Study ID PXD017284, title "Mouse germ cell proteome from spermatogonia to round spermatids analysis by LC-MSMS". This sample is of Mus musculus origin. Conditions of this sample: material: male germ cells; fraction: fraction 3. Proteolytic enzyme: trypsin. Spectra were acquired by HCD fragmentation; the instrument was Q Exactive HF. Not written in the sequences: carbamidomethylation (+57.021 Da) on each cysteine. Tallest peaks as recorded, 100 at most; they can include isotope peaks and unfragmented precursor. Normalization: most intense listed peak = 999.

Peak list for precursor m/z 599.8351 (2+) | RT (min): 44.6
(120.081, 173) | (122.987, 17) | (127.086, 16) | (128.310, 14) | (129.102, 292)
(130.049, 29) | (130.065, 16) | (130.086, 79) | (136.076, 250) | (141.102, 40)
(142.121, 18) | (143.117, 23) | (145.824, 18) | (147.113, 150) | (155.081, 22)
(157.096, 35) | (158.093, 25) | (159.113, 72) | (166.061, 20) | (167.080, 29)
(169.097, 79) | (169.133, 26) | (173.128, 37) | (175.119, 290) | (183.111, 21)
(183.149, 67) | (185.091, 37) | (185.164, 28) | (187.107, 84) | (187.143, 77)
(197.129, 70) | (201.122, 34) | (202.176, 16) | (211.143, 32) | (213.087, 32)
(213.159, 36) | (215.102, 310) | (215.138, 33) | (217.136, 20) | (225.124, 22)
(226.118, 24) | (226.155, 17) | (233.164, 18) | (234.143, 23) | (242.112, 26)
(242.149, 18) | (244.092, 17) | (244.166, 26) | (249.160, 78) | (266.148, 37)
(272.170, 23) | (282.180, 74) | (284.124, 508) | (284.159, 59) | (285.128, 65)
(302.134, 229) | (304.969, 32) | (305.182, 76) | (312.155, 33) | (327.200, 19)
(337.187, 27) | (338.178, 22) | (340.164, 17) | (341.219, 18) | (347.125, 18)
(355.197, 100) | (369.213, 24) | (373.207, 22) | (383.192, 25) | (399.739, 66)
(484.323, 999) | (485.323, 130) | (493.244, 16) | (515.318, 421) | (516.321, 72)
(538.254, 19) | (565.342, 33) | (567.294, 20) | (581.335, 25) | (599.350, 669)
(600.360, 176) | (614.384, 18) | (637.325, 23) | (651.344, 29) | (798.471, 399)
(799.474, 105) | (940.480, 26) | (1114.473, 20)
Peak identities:
147.113 y1
234.143 y2
305.182 y3
515.318 y5
614.384 y6
798.471 y8
399.739 y8^2
215.102 b2
302.134 b3
129.102 y1-18
130.086 y1-17
284.124 b3-18
383.192 b4-18
187.107 a2
266.148 int(SVP-18)
282.180 int(PLA)
284.159 int(SVP)
369.213 int(PLAS)
285.128 b3-18 iso1
516.321 y5 iso1
799.474 y8 iso1
Matches: {"VDSVPSVPLASK": 0.99}
Theoretical neutral mass: 1197.6605 Da
Explained intensity: 41%
Backbone bonds with an ion: 8 of 11
Protein match: Probable JmjC domain-containing histone demethylation protein 2C (Jmjd1c, Q69ZK6)
Position in protein: 1126-1137